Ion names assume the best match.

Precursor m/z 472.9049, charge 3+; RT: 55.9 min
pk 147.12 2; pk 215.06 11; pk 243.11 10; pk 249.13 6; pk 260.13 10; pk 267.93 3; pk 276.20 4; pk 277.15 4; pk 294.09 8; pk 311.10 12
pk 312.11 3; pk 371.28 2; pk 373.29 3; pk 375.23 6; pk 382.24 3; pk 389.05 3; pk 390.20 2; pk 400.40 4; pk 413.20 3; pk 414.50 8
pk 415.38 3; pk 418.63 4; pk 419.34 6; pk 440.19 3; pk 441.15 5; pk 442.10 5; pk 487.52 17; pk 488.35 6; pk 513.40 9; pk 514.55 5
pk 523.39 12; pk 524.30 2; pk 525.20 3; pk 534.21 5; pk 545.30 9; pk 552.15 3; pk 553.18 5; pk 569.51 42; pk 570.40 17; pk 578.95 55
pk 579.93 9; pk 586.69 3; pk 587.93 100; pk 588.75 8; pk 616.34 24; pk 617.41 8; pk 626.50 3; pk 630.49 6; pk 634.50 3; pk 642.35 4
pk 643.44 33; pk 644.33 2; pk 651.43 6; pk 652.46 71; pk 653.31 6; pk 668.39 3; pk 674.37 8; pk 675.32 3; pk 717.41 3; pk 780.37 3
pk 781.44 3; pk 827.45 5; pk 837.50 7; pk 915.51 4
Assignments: y1 (147.12), a2 (215.06), b2 (243.11), y2 (260.13), y7²⁺ (419.34), y8²⁺ (487.52), y9²⁺ (523.39), b10²⁺ or y10-H2O²⁺ (578.95), y10²⁺ (587.93), y11-H2O²⁺ (643.44), y11²⁺ (652.46), y6 (674.37), y6 iso1 (675.32), y7 (837.50)
Proposed sequence: LEEAHYGLDEIK (99%)
Modified residues: none; Formula: C63H97N15O22; Monoisotopic mass: 1415.6933 Da; Cleavages seen: 8 of 11; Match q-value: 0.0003; Residues the ladder does not order: G7-E10

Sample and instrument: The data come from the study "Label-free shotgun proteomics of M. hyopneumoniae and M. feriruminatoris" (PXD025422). Species listed for the study: Mesomycoplasma hyopneumoniae 232 and Mycoplasma feriruminatoris. Experimental condition: strain: 232; material: cells; medium: Hayflick medium without glucose with 0.5% sodium pyruvate; time: 48 h growth. The digestion used trypsin. Acquisition details: instrument LTQ Orbitrap Velos, fragmentation CID. Low-resolution MS/MS; allow 0.5 m/z on fragment masses.